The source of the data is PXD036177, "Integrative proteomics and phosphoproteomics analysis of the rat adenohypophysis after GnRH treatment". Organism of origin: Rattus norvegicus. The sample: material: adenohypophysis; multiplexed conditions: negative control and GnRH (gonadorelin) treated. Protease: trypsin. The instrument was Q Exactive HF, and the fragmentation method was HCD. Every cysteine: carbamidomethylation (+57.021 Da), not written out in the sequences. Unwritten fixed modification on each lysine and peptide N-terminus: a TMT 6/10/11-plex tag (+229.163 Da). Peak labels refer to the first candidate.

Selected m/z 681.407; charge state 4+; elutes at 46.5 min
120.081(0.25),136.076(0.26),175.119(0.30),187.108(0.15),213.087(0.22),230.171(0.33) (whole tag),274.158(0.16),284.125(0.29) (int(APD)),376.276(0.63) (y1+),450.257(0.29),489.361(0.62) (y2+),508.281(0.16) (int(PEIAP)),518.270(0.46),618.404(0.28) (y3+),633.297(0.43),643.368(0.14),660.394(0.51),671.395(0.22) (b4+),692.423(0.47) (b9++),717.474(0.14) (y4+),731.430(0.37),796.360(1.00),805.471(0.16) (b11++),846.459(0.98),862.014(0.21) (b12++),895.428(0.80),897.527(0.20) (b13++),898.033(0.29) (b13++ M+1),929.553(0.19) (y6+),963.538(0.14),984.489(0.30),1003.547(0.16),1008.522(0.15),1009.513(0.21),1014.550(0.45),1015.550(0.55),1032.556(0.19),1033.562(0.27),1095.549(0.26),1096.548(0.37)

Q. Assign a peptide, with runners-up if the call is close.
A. {"LAQEVANAKPEIAPDVELK": "very high"}
Apparently also in the isolation window: YGPIADVSIVYDQQSR (3+, m/z 680.69): y1+ 175.119, b2+ 450.257, y4+ 518.270, y5+ 633.297, b4+ 660.394, b5+ 731.430, y6+ 796.360, b6+ 846.459, y7+ 895.428, b8+ 1032.556, y9+ 1095.549